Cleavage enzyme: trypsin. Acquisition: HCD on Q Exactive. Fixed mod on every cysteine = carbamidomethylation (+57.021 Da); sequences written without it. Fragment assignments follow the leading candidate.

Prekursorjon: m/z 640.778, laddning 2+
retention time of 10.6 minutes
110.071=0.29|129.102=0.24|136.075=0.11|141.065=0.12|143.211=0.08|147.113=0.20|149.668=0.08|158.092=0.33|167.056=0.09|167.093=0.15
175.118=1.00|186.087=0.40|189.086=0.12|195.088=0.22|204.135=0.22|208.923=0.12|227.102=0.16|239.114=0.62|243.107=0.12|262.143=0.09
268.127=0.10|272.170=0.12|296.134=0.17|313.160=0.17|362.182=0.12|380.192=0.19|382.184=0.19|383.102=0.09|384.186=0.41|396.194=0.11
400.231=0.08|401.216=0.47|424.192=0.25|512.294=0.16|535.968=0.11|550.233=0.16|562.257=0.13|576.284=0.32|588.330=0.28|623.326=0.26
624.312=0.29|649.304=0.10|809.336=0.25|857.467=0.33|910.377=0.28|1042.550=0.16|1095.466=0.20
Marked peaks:
175.118	y(1) +R
550.233	y(4) +CTN
649.304	y(5) +V
809.336	y(6) +C
910.377	y(7) +T
1095.466	y(9) +GQ
186.087	b(2) +NA
243.107	b(3) +G
158.092	a(2)
Best hit: NAGQTCVCTNR [near certain]
Modified residues: only the fixed ones | Elemental formula: C47H81N19O19S2 | Calculated monoisotopic mass: 1279.5398 Da | Matched intensity: 28% | Bonds covered: 7 of 10 | Neutral mass: 1279.541 Da | Order not shown by the fragments: N1-A2, C8-N10